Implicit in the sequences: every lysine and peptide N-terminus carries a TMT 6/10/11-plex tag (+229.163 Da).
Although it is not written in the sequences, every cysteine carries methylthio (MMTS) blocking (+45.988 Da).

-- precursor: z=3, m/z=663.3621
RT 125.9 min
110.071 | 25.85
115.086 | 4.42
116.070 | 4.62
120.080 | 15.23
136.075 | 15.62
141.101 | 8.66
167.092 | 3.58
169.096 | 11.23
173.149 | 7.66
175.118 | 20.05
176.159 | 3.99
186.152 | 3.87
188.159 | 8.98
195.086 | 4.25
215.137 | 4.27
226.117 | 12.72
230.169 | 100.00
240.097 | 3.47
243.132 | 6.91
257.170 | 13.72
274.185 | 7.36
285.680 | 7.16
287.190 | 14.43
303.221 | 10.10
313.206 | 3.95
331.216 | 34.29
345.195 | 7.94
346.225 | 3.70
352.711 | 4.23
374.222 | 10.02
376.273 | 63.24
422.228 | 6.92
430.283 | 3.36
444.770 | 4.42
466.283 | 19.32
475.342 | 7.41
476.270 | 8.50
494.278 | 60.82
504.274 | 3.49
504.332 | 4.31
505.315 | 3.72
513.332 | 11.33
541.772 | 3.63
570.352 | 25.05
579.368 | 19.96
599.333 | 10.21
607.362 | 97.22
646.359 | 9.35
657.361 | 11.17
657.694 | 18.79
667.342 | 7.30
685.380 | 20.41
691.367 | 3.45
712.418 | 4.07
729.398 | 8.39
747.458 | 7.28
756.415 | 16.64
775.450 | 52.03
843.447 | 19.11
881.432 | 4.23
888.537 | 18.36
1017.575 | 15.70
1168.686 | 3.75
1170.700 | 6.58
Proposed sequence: TYIPALEQSADGHK (0.99)
Modified residues: only the fixed ones
Elemental formula: C83[13C]8H144N20[15N]2O27
Calculated mass: 1987.0780 Da
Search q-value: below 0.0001
Neutral mass: 1987.064 Da
Residues whose order the peaks leave open: P4-A5
Labelled peaks: 376.273 y_1+ +K, 513.332 y_2+ +H, 257.170 y_2++, 570.352 y_3+ +G, 285.680 y_3++, 685.380 y_4+ +D, 756.415 y_5+ +A, 843.447 y_6+ +S, 422.228 y_6++, 691.367 y_11++, 331.216 b_1+ +T, 494.278 b_2+ +Y, 607.362 b_3+ +I, 775.450 b_5+ +PA, 888.537 b_6+ +L, 1017.575 b_7+ +E, 541.772 y_8-H2O++, 476.270 b_2-H2O+, 303.221 a_1+, 466.283 a_2+, 579.368 a_3+, 747.458 a_5+, 657.361 p-H2O+++, 657.694 p-NH3+++, 141.101 int(PA-CO), 167.092 int(GH-CO), 169.096 int(PA), 195.086 int(GH), 215.137 int(LE-CO), 243.132 int(LE), 110.071 Imm-H, 136.075 Imm-Y, 230.169 tag ion

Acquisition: Species listed for the study: Mus musculus and Rattus norvegicus. The proteins were cleaved with trypsin. Source instrument: Q Exactive HF.